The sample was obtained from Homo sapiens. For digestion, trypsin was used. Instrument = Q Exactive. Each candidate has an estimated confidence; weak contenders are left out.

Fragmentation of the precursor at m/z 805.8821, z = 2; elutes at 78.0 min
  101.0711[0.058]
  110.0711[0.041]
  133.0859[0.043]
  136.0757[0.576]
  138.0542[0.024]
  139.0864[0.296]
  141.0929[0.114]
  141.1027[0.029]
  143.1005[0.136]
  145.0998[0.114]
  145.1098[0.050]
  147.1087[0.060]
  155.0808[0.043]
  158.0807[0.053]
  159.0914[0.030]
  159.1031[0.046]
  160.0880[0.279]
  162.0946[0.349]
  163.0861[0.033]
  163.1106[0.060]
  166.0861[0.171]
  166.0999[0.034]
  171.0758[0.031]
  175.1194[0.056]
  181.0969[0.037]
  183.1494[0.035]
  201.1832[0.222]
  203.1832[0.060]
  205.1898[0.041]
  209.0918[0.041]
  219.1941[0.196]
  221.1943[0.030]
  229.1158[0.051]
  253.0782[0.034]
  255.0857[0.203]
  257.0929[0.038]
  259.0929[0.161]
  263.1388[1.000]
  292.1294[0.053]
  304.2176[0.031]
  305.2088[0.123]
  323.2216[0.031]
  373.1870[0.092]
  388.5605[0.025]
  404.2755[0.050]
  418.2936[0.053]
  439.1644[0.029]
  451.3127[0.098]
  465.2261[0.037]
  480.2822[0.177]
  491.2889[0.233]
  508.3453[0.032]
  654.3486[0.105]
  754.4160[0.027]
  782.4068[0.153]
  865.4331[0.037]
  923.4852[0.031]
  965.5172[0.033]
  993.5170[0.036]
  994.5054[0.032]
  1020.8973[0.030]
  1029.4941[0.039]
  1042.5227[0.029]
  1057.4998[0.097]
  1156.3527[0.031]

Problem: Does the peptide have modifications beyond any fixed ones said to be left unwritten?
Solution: Yes, the following: an iTRAQ 8-plex tag on the N-terminus and oxidation on M4.

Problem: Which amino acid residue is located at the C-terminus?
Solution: F = phenylalanine.

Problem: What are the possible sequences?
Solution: [+304.2054]-WYQM[+15.9949]GAYQPF
Confidence: very strong, 99%

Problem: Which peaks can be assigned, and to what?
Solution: 101.0711 Q immonium, 136.0757 Y immonium, 159.0914 W immonium, 166.0861 y1, 263.1388 y2, 292.1294 internal-GAY, 305.2088 cleaved tag, 373.1870 y3-H2O, 439.1644 internal-YQM[+15.9949], 491.2889 b1, 654.3486 b2, 754.4160 a3, 782.4068 b3, 1057.4998 b6

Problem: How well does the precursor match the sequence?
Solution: From the calculated m/z, 805.8844, an error of -2.8 ppm follows.

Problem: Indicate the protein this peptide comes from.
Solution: Neutral alpha-glucosidase AB (GANAB, Q14697), residues 663 to 672.

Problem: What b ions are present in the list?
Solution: b1, b2, b3 and b6.

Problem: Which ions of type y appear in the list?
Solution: y1 and y2.